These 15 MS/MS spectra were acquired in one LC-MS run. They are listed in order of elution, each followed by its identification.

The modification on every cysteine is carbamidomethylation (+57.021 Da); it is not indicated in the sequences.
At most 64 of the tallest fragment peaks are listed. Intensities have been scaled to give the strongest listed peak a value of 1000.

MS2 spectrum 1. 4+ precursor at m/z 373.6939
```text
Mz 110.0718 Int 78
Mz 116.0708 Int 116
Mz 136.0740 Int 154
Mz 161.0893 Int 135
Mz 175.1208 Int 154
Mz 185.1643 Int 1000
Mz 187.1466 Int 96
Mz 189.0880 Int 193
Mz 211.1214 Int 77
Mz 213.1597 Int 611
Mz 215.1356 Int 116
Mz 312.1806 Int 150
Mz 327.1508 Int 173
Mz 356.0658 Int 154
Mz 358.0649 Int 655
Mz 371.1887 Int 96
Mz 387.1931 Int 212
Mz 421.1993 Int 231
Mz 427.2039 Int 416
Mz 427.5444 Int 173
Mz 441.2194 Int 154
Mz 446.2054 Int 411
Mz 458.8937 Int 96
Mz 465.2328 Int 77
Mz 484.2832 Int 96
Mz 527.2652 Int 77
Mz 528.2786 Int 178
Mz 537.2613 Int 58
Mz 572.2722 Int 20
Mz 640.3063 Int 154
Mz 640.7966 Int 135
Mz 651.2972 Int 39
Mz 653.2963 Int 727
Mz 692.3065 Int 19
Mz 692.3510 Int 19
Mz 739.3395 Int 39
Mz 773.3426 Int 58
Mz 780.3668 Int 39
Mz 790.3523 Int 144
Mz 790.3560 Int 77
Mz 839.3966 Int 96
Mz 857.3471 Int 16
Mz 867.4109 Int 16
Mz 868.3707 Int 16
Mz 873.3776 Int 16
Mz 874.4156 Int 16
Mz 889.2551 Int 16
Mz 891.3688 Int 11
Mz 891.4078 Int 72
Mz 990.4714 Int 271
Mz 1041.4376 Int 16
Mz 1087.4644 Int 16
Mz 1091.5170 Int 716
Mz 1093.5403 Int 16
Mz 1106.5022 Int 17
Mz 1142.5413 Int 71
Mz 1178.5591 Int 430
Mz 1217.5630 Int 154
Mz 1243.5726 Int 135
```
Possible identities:
1. VITSTVTHPDEHR (99%)
Modified residues: none | Explained intensity: 62% | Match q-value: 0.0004 | Taxon: Cicer arietinum | Neutral mass: 1490.746 Da
Fragment matches:
imm(H)	110.0718
y1	175.1208
a2	185.1643
int. TS	189.0880
b2	213.1597
y2	312.1806
y5^2	327.1508
y11^3	427.2039
y3	441.2194
y7^2	446.2054
b5-H2O	484.2832
y9-H2O^2	537.2613
y11^2	640.3063
y5	653.2963
y6-NH3	773.3426
y6	790.3560
y7	891.4078
y8	990.4714
y9	1091.5170
y10	1178.5591

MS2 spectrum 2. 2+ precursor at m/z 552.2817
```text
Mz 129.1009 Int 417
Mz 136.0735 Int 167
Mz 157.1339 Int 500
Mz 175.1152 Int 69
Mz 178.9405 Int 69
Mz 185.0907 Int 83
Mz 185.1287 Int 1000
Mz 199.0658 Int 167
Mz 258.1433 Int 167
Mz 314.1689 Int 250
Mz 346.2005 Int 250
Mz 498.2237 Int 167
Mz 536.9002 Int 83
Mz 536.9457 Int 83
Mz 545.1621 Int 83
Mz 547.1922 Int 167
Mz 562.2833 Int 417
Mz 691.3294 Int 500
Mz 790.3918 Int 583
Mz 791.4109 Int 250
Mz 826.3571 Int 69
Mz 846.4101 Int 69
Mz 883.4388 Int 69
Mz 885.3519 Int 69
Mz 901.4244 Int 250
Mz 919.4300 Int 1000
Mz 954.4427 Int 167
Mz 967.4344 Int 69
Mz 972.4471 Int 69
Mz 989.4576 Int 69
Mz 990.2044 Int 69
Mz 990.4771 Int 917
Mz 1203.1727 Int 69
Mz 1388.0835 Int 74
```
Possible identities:
1. IAEVESEAQK (99%)
Modified residues: none | Explained intensity: 71% | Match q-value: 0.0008 | Taxon: Cicer arietinum | Neutral mass: 1102.549 Da
Fragment matches:
y1-H2O	129.1009
a2	157.1339
b2	185.1287
y2-NH3	258.1433
b3	314.1689
y5	562.2833
y6	691.3294
y7	790.3918
y8-H2O	901.4244
y8	919.4300
y9-H2O	972.4471
y9	990.4771

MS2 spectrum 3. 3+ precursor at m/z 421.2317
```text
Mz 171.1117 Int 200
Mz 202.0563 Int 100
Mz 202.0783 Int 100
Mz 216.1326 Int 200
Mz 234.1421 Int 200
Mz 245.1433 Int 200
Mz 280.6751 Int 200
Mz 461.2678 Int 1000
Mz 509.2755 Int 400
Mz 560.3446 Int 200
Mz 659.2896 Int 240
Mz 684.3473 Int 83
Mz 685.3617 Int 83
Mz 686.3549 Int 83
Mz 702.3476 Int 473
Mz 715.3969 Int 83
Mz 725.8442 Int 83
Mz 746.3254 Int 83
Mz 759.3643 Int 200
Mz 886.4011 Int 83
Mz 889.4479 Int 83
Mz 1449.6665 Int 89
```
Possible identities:
1. LMKEEAVGAVSK (90%)
Modified residues: none | Explained intensity: 68% | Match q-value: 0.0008 | Taxon: Cicer arietinum | Neutral mass: 1260.673 Da
Fragment matches:
int. AV	171.1117
y2-H2O	216.1326
y2	234.1421
y6^2	280.6751
y5	461.2678
y10^2	509.2755
y6	560.3446
b6-H2O	684.3473
b6	702.3476
y9	889.4479

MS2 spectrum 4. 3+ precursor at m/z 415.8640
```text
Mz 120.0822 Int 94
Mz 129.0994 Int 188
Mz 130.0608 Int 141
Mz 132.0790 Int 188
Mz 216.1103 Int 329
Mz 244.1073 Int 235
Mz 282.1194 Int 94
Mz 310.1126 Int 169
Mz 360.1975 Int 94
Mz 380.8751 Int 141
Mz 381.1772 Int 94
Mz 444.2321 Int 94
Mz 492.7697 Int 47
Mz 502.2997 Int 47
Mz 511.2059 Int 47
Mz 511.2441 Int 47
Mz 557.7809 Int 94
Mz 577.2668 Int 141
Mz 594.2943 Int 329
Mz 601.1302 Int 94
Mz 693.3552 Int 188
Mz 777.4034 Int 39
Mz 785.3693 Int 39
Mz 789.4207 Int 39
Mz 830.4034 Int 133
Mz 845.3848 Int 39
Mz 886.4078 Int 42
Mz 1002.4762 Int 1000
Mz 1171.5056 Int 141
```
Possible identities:
1. GWDGHVYAANR (99%)
Modified residues: none | Explained intensity: 62% | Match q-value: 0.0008 | Neutral mass: 1244.570 Da
Fragment matches:
a2	216.1103
b2	244.1073
int. DGH	310.1126
y3	360.1975
y8^2	444.2321
y5-NH3	577.2668
y5	594.2943
y6	693.3552
y9	1002.4762
y10-NH3	1171.5056

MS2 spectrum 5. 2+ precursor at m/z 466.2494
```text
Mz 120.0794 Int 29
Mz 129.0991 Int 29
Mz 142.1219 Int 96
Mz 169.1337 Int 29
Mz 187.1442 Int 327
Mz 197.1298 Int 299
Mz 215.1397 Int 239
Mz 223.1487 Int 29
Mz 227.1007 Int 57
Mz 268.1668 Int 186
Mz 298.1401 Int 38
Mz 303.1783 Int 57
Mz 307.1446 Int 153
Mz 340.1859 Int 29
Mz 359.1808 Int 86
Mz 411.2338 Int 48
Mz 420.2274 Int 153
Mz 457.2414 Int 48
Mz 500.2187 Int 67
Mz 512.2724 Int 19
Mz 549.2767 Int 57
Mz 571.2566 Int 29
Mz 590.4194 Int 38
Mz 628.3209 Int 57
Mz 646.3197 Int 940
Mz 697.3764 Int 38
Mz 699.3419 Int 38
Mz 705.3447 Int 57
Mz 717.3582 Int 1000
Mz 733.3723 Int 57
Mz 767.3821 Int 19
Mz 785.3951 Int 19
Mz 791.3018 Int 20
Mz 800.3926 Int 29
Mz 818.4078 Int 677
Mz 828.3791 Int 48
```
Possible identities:
1. ITAPELCK (99%)
Modified residues: only the fixed ones | Explained intensity: 88% | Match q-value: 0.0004 | Taxon: Cicer arietinum | Neutral mass: 930.484 Da
Fragment matches:
a2	187.1442
b2-H2O	197.1298
b2	215.1397
int. PE	227.1007
b3-H2O	268.1668
int. APE	298.1401
y2	307.1446
int. PEL	340.1859
y6^2	359.1808
y3	420.2274
parent-H2O^2	457.2414
int. PELC	500.2187
b5	512.2724
y4	549.2767
y5-H2O	628.3209
y5	646.3197
y6-H2O	699.3419
y6	717.3582
b7-H2O	767.3821
b7	785.3951
y7-H2O	800.3926
y7	818.4078

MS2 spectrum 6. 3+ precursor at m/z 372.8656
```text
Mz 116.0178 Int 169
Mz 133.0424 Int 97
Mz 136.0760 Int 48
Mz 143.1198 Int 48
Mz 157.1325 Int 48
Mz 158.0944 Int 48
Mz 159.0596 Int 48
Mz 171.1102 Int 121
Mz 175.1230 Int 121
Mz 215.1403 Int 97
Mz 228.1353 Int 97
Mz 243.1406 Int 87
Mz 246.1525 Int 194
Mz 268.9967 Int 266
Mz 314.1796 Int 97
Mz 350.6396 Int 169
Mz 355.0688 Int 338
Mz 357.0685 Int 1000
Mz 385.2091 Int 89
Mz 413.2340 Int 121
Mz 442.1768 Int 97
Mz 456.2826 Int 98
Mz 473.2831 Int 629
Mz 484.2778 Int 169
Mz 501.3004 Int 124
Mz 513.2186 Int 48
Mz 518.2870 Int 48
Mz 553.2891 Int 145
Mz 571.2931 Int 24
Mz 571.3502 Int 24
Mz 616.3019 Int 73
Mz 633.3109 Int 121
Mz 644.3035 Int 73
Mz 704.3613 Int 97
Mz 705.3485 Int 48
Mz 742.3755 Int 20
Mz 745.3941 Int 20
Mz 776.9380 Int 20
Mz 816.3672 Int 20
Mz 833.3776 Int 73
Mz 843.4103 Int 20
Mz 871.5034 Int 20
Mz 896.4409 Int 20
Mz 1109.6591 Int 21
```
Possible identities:
1. VALEACVQAR (99%)
Modified residues: only the fixed ones | Explained intensity: 37% | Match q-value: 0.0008 | Taxon: Cicer arietinum | Neutral mass: 1115.575 Da
Fragment matches:
imm(C(cam))	133.0424
a2	143.1198
y1-NH3	158.0944
b2	171.1102
y2	246.1525
int. ALEA	385.2091
b4	413.2340
a5	456.2826
y4	473.2831
b5	484.2778
y5	633.3109
b6	644.3035
y6	704.3613
y7-NH3	816.3672
y7	833.3776

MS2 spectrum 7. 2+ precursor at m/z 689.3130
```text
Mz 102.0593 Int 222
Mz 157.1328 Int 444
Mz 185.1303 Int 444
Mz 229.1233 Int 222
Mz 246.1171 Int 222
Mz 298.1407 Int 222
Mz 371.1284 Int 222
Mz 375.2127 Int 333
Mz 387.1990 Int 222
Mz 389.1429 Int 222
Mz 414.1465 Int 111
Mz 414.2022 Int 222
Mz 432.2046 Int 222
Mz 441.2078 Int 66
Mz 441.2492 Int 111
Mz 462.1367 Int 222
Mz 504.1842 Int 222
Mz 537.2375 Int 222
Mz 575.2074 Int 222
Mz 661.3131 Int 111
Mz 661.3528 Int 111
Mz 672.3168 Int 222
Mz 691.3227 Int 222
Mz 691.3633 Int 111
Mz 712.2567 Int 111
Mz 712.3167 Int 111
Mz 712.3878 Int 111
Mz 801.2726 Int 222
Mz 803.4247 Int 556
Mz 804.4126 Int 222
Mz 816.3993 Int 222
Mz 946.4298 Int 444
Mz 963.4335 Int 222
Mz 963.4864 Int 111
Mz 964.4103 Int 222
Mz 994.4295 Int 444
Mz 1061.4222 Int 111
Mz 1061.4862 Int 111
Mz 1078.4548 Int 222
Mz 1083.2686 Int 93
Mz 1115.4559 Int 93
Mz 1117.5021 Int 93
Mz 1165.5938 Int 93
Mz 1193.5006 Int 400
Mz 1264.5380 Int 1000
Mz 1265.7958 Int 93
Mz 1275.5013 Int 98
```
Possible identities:
1. IADDCIGEEVEK (90%)
Modified residues: only the fixed ones | Explained intensity: 39% | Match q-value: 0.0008 | Taxon: Cicer arietinum | Neutral mass: 1376.611 Da
Fragment matches:
a2	157.1328
b2	185.1303
b5	575.2074
y6-H2O	672.3168
y7	803.4247
y8-NH3	946.4298
y8	963.4335
y9	1078.4548
y10	1193.5006
y11	1264.5380

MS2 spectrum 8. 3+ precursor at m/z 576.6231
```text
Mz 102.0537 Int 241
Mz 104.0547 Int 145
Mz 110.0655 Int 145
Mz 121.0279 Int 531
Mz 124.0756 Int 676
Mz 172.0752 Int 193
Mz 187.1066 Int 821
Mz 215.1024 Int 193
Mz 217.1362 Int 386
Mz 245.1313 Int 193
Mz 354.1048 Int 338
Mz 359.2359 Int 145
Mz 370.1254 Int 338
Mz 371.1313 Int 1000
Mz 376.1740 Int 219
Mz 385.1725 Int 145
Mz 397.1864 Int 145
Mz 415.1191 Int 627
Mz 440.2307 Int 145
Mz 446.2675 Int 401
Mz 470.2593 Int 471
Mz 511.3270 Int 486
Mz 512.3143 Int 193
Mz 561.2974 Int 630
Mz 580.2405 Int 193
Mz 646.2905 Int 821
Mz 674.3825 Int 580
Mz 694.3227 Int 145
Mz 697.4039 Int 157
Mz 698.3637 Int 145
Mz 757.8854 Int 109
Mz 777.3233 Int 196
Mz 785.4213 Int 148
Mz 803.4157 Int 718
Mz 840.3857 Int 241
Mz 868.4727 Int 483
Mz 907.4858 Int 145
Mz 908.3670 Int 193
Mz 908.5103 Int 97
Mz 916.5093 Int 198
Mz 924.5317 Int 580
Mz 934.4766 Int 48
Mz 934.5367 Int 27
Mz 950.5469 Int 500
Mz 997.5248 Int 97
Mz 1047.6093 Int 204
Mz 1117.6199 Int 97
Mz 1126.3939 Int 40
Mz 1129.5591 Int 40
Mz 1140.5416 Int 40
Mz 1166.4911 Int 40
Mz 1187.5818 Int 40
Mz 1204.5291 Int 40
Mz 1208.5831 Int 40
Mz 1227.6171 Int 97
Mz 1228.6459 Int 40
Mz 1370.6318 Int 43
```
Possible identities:
1. DVPGNQNSLEIDSLAR (90%)
Modified residues: none | Explained intensity: 27% | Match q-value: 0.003 | Taxon: Cicer arietinum | Neutral mass: 1726.847 Da
Fragment matches:
imm(E)	102.0537
a2	187.1066
b2	215.1024
y3	359.2359
y4	446.2675
y5	561.2974
y6	674.3825
y7-H2O	785.4213
y7	803.4157
y8	916.5093
y11-H2O	1227.6171

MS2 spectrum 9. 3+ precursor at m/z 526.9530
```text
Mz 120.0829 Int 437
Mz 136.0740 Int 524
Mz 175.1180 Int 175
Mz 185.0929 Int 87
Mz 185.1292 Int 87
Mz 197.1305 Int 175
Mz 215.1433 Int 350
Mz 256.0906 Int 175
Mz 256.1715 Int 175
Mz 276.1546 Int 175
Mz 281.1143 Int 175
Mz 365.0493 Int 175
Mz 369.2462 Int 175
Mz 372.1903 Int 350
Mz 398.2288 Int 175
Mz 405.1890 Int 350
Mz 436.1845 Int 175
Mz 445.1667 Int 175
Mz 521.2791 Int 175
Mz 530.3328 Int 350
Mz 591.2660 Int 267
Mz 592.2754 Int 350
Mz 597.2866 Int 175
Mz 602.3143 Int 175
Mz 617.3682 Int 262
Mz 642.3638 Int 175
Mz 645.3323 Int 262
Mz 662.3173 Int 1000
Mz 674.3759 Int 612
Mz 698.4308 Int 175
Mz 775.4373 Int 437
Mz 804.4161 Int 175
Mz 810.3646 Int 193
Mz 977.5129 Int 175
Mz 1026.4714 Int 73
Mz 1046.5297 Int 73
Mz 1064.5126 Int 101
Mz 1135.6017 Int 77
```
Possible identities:
1. VGVLGASGYTGSEILR (90%)
Modified residues: none | Explained intensity: 36% | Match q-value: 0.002 | Taxon: Cicer arietinum | Neutral mass: 1577.837 Da
Fragment matches:
imm(Y)	136.0740
y1	175.1180
b4	369.2462
parent-NH3^3	521.2791
y4	530.3328
y12-NH3^2	597.2866
y5	617.3682
y6	674.3759
y7	775.4373
b9	804.4161
y9-H2O	977.5129
y10-H2O	1064.5126

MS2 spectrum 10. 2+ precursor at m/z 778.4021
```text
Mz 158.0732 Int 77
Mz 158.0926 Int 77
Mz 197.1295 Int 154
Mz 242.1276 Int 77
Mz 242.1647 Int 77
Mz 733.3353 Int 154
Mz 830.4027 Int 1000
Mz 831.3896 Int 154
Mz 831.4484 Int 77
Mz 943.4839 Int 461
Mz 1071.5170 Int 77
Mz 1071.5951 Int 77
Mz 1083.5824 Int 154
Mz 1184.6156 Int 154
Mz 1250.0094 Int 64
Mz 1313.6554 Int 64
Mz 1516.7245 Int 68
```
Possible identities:
1. ELELQIPESVENR (90%)
Modified residues: none | Explained intensity: 67% | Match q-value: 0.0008 | Neutral mass: 1554.790 Da
Fragment matches:
y1-NH3	158.0926
y6	733.3353
y7	830.4027
y8	943.4839
y9	1071.5170
y10	1184.6156
y11	1313.6554

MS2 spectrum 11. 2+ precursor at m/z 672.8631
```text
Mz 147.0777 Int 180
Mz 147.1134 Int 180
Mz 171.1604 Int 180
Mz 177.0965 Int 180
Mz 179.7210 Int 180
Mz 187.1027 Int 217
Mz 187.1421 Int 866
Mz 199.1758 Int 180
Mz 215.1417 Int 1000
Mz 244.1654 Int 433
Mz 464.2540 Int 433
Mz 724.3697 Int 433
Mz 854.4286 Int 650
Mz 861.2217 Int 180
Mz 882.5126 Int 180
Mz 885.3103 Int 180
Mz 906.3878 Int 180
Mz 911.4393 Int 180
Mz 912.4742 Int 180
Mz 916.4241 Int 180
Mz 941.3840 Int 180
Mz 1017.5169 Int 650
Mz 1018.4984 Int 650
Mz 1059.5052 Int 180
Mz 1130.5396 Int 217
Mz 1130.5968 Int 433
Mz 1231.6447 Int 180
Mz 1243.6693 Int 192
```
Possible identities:
1. TLLYGGIYGYPK (99%)
Modified residues: none | Explained intensity: 53% | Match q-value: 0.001 | Taxon: Cicer arietinum | Neutral mass: 1343.712 Da
Fragment matches:
y1	147.1134
a2	187.1421
b2	215.1417
y2	244.1654
y4	464.2540
y8	854.4286
y9	1017.5169
y10	1130.5968
y11	1243.6693

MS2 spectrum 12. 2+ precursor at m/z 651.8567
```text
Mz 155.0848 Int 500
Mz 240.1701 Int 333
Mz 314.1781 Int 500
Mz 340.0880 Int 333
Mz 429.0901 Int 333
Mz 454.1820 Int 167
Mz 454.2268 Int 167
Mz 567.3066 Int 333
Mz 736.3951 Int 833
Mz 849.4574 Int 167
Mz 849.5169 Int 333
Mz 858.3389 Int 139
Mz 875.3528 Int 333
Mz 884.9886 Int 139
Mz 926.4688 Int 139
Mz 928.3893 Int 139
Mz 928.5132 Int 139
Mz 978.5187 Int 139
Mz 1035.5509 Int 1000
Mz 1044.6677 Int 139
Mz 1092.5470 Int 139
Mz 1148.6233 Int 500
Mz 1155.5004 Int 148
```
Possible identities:
1. GPLGELSLTYPR (90%)
Modified residues: none | Explained intensity: 33% | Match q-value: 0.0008 | Taxon: Cicer arietinum | Neutral mass: 1301.699 Da
Fragment matches:
a3	240.1701
b5	454.2268
b6	567.3066
y6	736.3951
y8	978.5187
y10	1148.6233

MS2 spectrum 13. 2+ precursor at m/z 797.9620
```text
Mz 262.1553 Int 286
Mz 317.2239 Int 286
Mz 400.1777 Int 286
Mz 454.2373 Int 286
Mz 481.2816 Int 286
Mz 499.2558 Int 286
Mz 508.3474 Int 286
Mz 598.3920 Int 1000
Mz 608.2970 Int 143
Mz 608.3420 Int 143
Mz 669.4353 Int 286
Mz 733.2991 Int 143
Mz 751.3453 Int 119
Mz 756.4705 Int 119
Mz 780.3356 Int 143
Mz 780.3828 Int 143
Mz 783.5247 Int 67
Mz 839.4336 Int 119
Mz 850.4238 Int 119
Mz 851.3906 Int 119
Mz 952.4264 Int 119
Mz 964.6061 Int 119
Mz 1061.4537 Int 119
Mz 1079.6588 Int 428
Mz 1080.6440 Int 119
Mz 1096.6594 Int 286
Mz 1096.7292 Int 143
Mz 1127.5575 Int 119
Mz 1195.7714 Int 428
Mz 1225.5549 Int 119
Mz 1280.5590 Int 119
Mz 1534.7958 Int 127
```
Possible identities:
1. AVDNVNSIIAPALIGK (90%)
Modified residues: none | Explained intensity: 43% | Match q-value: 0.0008 | Taxon: Cicer arietinum | Neutral mass: 1593.909 Da
Fragment matches:
y3	317.2239
b4	400.1777
b5	499.2558
y6	598.3920
y7	669.4353
y10-H2O	964.6061
y11-NH3	1079.6588
y11	1096.6594

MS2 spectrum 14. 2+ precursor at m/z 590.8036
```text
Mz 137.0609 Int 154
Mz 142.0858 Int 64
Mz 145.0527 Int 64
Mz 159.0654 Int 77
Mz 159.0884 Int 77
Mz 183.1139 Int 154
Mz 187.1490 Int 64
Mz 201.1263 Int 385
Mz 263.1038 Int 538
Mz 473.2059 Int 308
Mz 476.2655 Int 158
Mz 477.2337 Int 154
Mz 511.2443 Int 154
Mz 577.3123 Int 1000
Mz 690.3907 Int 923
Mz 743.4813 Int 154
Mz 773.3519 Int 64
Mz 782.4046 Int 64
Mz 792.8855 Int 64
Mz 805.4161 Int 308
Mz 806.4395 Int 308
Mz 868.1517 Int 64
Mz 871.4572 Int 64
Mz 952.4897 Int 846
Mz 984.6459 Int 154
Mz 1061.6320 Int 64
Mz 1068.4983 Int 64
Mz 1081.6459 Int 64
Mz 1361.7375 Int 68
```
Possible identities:
1. EVFDITGPFR (99%)
Modified residues: none | Explained intensity: 70% | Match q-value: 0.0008 | Taxon: Cicer arietinum | Neutral mass: 1179.593 Da
Fragment matches:
a2	201.1263
int. FD	263.1038
b4-H2O	473.2059
y4	476.2655
int. FDIT	477.2337
y5	577.3123
y6	690.3907
y7	805.4161
y8	952.4897

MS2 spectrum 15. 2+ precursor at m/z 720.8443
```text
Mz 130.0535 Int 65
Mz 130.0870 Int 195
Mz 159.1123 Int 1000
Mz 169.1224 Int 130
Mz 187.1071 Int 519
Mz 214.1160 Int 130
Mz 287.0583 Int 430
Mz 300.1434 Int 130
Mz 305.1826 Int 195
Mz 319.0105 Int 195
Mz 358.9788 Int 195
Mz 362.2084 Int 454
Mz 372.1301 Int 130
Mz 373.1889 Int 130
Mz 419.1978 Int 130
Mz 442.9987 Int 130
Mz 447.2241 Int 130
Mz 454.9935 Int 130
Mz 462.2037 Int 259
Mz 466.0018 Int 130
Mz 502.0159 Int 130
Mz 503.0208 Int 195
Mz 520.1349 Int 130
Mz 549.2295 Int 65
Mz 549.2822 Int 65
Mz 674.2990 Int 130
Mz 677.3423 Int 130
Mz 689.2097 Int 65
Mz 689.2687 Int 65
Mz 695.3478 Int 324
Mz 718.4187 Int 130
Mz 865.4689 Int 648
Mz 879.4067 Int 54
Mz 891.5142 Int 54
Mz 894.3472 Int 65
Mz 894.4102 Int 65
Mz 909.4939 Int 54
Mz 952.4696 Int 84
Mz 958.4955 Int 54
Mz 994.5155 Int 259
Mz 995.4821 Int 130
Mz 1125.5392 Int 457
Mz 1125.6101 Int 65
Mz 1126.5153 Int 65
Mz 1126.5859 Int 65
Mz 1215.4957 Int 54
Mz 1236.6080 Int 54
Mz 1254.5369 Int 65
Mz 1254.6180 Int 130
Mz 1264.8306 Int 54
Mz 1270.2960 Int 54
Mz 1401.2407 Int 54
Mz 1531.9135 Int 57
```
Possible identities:
1. SVEMEGLFWGASK (99%)
Modified residues: none | Explained intensity: 49% | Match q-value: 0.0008 | Neutral mass: 1439.674 Da
Fragment matches:
y1-NH3	130.0870
a2	159.1123
b2	187.1071
y3	305.1826
y4	362.2084
int. EGLF	447.2241
y12^2	677.3423
y6	695.3478
y8	865.4689
y9	994.5155
y10	1125.5392

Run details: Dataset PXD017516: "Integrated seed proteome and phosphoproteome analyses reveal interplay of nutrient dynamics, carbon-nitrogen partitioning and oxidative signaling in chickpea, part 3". Sample: Cicer arietinum. Phosphoproteome study of chickpea seeds across three sequential developmental phases (nutrient synthesis, accumulation and utilization), spanning the photoheterotrophic developing seed to mature and germinating seeds. TiO2-enriched phosphopeptides from each phase were analysed in triplicate. Proteolysis was carried out with trypsin. The experiment used TripleTOF 6600 as its mass spectrometer.